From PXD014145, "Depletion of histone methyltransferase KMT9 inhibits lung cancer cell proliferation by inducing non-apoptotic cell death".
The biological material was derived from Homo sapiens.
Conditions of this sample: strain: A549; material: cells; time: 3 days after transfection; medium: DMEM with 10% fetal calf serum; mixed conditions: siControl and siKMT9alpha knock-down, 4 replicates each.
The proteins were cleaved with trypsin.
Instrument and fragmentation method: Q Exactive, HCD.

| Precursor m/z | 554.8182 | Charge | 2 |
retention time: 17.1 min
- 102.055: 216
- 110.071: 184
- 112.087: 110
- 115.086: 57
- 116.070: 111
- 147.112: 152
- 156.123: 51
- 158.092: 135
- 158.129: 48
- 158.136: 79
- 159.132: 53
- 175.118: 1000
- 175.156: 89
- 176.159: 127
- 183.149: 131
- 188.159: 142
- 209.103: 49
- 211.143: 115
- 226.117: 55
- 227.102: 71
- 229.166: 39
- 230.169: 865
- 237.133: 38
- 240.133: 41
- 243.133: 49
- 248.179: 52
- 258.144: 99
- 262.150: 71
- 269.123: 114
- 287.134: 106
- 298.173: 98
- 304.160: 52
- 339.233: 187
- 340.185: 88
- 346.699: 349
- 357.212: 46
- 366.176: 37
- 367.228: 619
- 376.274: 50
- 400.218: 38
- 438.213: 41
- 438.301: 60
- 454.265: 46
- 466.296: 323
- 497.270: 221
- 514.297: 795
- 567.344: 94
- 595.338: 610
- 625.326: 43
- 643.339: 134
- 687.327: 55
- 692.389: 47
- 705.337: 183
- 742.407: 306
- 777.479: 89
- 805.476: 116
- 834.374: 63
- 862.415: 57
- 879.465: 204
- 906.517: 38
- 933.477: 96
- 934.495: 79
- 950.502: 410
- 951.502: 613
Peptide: [+229.1629]-HVEPLER
Posterior probability: 99%
Competing matches: none
PTMs: a TMT 6/10/11-plex tag on the N-terminus; Formula: C46[13C]4H82N13[15N]O14; Theoretical neutral mass: 1107.6239 Da; Error: -1.9 ppm; Cleavages seen: 6 of 6; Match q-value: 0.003; Order not shown by the fragments: none
Peak assignments:
* 102.055 = E immonium
* 110.071 = H immonium
* 112.087 = R-NH3 immonium
* 158.092 = y1-NH3+
* 175.118 = y1+
* 183.149 = int. PL-CO
* 211.143 = int. PL
* 227.102 = int. EP
* 230.169 = intact tag
* 243.133 = int. LE
* 287.134 = y2-NH3+
* 304.160 = y2+
* 339.233 = a1+
* 340.185 = int. EPL
* 346.699 = b4++
* 367.228 = b1+
* 400.218 = y3-NH3+
* 438.301 = a2+
* 466.296 = b2+
* 497.270 = y4-NH3+
* 514.297 = y4+
* 567.344 = a3+
* 595.338 = b3+
* 625.326 = y5-H2O+
* 643.339 = y5+
* 692.389 = b4+
* 742.407 = y6+
* 777.479 = a5+
* 805.476 = b5+